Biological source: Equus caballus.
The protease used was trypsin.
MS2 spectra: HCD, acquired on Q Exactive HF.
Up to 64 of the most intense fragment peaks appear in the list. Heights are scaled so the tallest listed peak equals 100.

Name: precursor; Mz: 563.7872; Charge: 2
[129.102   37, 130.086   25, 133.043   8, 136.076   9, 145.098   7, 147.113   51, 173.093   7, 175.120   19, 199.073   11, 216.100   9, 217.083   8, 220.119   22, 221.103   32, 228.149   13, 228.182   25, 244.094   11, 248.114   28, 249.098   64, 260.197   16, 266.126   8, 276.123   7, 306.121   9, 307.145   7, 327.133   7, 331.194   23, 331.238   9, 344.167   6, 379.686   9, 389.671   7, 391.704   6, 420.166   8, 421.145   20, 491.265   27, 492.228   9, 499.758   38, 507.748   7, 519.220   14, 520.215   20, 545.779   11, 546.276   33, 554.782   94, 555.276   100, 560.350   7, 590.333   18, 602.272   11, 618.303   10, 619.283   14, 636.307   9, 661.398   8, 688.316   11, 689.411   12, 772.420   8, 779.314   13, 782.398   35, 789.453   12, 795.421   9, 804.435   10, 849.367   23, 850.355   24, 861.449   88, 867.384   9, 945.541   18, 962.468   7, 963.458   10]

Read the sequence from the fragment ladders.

Precursor m/z = 563.7872, charge = 2+, neutral mass = 1125.560 Da.

y ladder (C-terminus first), start = water + proton (19.018):
y1 147.113: +128.095 = K
y2 260.197: +113.084 = L/I
y3 331.238: +71.041 = A
y4 491.265: +160.027 = C(+57.02)
y5 590.333: +99.068 = V
y6 689.411: +99.078 = V
y7 804.435: +115.024 = D
y8 861.449: +57.014 = G
Subtracting the last y ion from MH+: 265.12 = a gap consistent with H + Q

Beginning at a proton (1.007), read the b ions from the N-terminus:
b2 266.126: +265.119 = a gap consistent with H + Q
b ion 636.307: +370.181 = an unresolved gap
b ion 867.384: +231.077 = a gap consistent with A + C(+57.02)
What is left from the last b ion to MH+ less water: 241.17 = a gap consistent with K + L/I

These steps get as far as [gap 265.119]GDVVC(+57.02)ALK, leaving the gaps open. I and L are not distinguished.

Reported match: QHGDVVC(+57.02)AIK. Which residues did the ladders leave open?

265.119 Da is QH, whose residues add up to 265.117.
Total: 1125.560 Da calculated, 1125.560 Da from the precursor.

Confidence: 99%
Fragment ions:
ion	m/z
y1-H2O	129.102
y1-NH3	130.086
imm. C(cam)	133.043
y1	147.113
b2-H2O	248.114
b2-NH3	249.098
y2	260.197
b2	266.126
b3-NH3	306.121
y3	331.238
b7-H2O++	389.671
b4-H2O	420.166
b4-NH3	421.145
y4	491.265
y9++	499.758
b5-NH3	520.215
parent-H2O++	554.782
parent-NH3++	555.276
y5	590.333
b6-H2O	618.303
b6-NH3	619.283
b6	636.307
y6	689.411
b7-NH3	779.314
y7	804.435
b8-H2O	849.367
b8-NH3	850.355
y8	861.449
b8	867.384
b9-H2O	962.468